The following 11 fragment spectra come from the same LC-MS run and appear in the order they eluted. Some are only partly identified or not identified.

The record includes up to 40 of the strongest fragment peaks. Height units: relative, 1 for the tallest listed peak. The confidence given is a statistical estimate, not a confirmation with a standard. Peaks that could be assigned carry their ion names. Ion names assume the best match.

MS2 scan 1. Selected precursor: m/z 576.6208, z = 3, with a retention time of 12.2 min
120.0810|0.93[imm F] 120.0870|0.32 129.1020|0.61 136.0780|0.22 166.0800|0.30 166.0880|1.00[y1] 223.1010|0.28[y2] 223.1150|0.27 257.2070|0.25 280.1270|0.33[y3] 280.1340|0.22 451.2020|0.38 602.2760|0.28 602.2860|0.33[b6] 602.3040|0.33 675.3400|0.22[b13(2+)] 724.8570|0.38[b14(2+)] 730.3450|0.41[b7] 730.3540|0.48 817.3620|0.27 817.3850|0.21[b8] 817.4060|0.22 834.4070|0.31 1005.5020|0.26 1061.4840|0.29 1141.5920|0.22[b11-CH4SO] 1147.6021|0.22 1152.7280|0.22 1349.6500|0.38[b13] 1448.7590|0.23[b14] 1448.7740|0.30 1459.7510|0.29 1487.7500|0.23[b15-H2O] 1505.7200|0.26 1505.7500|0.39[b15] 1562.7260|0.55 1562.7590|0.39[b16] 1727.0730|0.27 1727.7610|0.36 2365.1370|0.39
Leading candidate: ARSESAQSKM(+15.99)LSGVGGF
Match confidence: probable

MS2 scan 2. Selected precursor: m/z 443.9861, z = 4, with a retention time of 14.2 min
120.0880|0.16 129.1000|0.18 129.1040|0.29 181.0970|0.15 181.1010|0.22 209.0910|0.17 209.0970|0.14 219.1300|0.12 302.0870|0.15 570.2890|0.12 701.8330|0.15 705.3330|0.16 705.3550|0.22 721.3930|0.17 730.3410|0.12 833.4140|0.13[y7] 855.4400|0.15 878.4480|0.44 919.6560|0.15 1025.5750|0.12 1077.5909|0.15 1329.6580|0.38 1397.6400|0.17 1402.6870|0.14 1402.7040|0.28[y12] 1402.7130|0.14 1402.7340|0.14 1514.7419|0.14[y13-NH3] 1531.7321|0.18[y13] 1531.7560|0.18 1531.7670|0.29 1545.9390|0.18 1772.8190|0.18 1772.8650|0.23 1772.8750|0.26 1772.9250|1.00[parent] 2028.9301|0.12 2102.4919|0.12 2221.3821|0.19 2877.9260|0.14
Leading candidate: KLENDQVIIPEAAFW
Match confidence: possible
Could also be: YISPDQLADLYKSFI - unlikely
More than one peptide fits the precursor and some of the fragments.

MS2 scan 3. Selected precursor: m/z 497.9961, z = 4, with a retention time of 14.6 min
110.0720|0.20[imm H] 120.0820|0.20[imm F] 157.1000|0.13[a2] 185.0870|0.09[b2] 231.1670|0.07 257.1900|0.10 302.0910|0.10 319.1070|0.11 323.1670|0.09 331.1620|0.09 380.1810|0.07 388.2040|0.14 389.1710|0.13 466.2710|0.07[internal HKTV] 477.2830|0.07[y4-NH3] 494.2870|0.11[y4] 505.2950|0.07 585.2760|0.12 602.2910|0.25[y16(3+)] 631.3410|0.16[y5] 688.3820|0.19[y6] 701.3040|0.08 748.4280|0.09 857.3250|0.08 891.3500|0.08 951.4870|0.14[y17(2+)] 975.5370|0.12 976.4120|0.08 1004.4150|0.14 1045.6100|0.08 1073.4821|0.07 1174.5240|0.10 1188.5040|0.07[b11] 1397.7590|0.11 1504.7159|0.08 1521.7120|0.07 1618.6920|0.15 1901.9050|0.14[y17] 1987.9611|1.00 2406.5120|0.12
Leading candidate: SPSDERGNECLLGHKTVF
Match confidence: probable

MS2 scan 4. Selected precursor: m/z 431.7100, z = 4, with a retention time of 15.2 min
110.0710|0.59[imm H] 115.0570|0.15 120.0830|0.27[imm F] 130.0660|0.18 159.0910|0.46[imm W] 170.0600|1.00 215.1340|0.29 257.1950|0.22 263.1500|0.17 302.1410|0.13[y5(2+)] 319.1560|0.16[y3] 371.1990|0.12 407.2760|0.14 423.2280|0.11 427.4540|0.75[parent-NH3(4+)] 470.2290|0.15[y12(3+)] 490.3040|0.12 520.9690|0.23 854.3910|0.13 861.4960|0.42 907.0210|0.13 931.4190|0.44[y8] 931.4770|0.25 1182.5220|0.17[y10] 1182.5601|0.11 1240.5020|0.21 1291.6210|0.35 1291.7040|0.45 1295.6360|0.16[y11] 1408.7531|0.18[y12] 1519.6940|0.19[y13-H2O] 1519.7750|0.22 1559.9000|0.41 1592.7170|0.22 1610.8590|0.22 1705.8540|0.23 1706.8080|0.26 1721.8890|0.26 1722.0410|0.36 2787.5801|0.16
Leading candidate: WELLNHAQEHFGKD
Match confidence: probable

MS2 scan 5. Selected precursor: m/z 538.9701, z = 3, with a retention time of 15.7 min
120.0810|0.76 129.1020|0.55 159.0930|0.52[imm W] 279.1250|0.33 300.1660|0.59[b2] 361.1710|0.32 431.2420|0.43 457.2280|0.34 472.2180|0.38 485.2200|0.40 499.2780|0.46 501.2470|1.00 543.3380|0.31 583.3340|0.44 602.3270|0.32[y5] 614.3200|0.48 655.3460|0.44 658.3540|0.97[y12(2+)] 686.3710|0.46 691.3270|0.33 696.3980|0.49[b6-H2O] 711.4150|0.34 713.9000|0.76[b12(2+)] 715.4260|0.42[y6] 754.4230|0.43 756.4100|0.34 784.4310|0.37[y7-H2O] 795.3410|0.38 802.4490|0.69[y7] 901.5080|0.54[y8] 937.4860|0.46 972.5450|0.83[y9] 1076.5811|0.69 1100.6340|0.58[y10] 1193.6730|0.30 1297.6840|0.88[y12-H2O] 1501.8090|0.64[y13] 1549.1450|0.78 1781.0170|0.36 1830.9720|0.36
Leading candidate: LWQSKAVSIREQLG
Match confidence: confident

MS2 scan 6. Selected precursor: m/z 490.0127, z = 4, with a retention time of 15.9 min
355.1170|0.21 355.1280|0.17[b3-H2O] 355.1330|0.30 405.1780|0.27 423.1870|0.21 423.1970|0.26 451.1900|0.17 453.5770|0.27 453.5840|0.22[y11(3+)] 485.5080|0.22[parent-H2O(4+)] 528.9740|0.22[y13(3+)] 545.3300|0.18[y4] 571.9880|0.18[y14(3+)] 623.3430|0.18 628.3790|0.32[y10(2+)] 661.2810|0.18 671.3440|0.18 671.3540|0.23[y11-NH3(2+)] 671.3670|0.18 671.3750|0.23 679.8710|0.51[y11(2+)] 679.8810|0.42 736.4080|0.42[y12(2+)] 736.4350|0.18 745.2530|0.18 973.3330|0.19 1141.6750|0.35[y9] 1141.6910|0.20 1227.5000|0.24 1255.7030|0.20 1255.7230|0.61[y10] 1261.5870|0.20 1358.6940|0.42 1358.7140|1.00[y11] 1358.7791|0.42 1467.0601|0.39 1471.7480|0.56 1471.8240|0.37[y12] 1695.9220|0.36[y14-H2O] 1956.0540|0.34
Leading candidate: ENEIICNALQRQKERL
Match confidence: probable

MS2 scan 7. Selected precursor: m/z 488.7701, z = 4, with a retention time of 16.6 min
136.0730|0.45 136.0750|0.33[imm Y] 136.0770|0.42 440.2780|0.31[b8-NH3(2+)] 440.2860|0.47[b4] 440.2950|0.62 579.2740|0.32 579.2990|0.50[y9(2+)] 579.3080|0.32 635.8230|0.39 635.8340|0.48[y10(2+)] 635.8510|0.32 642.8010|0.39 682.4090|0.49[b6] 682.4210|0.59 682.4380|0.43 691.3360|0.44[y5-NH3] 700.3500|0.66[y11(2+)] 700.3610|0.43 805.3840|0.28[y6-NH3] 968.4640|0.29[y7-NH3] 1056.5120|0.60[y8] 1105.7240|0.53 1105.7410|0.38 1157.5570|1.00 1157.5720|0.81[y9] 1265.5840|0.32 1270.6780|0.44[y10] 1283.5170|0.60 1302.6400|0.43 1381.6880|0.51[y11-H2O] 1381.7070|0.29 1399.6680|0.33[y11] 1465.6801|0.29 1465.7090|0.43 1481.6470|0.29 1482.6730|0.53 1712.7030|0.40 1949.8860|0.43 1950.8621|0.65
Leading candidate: KPTIIEITAYNRRTFE
Match confidence: probable

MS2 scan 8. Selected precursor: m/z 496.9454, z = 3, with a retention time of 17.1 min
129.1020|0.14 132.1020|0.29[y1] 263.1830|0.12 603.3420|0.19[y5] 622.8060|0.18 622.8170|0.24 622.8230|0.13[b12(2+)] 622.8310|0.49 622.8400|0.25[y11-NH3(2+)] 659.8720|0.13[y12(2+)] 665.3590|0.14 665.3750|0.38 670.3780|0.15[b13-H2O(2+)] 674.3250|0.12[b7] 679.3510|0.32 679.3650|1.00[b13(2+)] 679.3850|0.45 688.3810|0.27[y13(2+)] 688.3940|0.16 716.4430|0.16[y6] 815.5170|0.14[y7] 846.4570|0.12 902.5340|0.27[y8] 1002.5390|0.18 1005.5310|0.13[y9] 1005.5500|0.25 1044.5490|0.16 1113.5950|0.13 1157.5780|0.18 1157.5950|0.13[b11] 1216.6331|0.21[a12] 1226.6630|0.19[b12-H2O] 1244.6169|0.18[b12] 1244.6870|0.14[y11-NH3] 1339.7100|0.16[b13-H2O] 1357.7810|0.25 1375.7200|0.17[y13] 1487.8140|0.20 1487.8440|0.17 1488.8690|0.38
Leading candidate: LGGQKCSVIRDSLL
Match confidence: confident

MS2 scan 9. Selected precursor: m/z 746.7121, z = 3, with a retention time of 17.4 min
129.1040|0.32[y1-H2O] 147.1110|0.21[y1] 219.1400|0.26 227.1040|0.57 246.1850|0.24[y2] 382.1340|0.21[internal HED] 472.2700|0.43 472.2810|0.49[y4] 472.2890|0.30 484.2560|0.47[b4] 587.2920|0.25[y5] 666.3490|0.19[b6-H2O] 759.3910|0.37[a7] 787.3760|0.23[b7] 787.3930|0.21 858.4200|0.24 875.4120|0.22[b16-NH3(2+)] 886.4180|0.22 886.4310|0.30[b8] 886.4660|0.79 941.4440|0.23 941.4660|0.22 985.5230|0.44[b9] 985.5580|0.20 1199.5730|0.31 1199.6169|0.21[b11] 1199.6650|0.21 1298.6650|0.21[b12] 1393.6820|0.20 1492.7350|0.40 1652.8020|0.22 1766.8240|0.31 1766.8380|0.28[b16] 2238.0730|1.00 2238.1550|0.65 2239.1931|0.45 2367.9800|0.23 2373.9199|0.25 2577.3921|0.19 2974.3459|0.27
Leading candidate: RTPEVTCVVVDVSHEDPEVK
Match confidence: confident

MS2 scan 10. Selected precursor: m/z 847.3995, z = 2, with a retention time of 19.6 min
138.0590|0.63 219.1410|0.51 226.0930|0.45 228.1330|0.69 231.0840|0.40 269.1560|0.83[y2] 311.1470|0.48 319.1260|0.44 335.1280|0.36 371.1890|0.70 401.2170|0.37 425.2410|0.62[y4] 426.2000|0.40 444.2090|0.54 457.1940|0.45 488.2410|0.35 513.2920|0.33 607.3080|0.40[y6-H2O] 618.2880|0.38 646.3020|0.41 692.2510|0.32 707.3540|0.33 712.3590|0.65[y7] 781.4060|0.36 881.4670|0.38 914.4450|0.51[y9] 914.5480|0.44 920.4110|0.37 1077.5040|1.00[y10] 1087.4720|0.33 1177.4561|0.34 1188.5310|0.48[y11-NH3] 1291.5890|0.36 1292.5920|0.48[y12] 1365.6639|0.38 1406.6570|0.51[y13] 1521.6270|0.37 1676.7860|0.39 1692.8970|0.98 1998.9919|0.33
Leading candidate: SSLNSQYCVSAEGVLH
Match confidence: probable

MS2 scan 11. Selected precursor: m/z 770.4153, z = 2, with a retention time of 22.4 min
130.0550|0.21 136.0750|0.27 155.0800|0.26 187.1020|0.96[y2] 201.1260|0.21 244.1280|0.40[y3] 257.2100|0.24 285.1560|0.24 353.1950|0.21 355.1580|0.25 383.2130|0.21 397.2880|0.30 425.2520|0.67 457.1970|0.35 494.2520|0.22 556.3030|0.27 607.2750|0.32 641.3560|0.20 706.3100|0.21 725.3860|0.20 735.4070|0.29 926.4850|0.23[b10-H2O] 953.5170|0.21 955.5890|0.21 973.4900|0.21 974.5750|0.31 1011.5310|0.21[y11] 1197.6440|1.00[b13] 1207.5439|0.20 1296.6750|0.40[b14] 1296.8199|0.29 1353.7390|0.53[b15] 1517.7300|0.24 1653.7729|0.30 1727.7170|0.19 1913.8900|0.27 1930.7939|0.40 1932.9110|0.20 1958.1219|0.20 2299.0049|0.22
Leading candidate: GDVSIGIKCAPGVVGPA
Match confidence: probable

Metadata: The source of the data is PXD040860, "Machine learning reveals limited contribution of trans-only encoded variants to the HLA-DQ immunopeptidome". Sample source (organism): Homo sapiens. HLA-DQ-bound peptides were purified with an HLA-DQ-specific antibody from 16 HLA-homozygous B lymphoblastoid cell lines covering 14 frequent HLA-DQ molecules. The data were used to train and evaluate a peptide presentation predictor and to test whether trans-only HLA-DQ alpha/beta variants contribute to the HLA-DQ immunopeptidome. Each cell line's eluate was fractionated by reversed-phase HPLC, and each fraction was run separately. Sample details: run type: fraction series; strain: IHW09013; material: HLA-homozygous B lymphoblastoid cells; medium: RPMI with 15% fetal bovine serum and sodium pyruvate; extract: HLA-DQ-bound peptides (SPVL3 antibody affinity eluate); fraction: RP-HPLC fraction 21. Take into account that no protease digestion was applied to these peptides. Instrument of acquisition: TripleTOF 5600.